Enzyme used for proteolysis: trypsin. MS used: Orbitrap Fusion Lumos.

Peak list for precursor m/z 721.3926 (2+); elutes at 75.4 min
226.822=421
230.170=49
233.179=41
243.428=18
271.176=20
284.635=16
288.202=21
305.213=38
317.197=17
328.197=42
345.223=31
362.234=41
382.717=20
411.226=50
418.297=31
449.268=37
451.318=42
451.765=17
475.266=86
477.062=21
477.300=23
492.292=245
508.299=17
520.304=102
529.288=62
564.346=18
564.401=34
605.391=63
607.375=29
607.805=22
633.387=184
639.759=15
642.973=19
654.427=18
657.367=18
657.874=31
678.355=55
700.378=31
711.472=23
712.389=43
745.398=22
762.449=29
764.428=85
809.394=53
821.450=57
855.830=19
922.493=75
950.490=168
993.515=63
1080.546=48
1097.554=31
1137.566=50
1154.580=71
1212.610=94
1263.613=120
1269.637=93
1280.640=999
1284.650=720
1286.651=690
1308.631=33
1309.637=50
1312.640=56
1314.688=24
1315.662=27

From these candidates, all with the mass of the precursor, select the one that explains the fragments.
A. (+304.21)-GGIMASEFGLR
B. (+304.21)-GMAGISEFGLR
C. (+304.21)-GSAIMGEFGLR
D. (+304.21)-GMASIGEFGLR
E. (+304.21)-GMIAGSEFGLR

C, peptide (+304.21)-GSAIMGEFGLR.

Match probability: 99%
Assigned peaks: y4 492.292, b4 633.387, b7 950.490, b3 520.304, y4-NH3 475.266, b5 764.428, a7 922.493, b9 1154.580, y9 993.515, a4 605.391, b6 821.450, y6 678.355, y7 809.394, y10 1080.546, parent-H2O 2+ 712.389, y3-NH3 328.197, b1 362.234, tag ion 305.213, b2 449.268, b8 1097.554, y3 345.223, y2 288.202, y2-NH3 271.176